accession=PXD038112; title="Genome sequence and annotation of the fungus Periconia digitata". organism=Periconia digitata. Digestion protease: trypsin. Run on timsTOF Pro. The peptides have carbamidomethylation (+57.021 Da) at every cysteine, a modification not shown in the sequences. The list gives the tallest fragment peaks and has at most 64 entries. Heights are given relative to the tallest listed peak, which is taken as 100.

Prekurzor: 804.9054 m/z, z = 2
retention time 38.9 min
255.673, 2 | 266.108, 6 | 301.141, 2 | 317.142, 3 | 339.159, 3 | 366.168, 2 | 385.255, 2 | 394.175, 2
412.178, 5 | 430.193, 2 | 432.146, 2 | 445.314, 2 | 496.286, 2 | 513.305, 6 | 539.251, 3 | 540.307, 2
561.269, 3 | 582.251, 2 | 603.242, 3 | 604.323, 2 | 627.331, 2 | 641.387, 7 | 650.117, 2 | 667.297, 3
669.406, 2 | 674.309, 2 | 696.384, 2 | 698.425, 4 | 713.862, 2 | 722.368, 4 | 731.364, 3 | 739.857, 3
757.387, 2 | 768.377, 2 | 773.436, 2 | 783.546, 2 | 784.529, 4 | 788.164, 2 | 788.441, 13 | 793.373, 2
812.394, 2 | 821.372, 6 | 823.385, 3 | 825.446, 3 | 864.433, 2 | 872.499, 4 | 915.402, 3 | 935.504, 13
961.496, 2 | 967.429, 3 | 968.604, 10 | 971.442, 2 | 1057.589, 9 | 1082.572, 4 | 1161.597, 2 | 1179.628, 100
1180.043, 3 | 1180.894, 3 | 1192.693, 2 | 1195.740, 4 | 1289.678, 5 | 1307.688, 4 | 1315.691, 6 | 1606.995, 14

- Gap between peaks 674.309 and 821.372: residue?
  A difference of 147.063 is observed; it matches phenylalanine (F), residue mass 147.068.

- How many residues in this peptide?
  Residues: 13.

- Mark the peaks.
  385.255 -> y3 | 513.305 -> y4 | 788.441 -> y6 | 935.504 -> y7 | 1082.572 -> y8 | 1179.628 -> y9 | 1307.688 -> y10 | 430.193 -> b4 | 674.309 -> b6 | 821.372 -> b7 | 496.286 -> y4-NH3 | 412.178 -> b4-H2O | 317.142 -> internal STQ

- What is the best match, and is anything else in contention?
  (ac)-ASTQPFFFQQPLR
Estimated confidence: very high

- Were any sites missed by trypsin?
  No missed sites.

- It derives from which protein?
  NADH-ubiquinone oxidoreductase 9.5 kDa subunit (PDIGIT_LOCUS14278, A0A9W4UUQ5), residues 2 to 14.

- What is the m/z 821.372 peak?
  Peak at m/z 821.372, assigned b7: the first 7 residues (ASTQPFF), charge 1+.

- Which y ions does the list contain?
  y3, y4, y6, y7, y8, y9 and y10.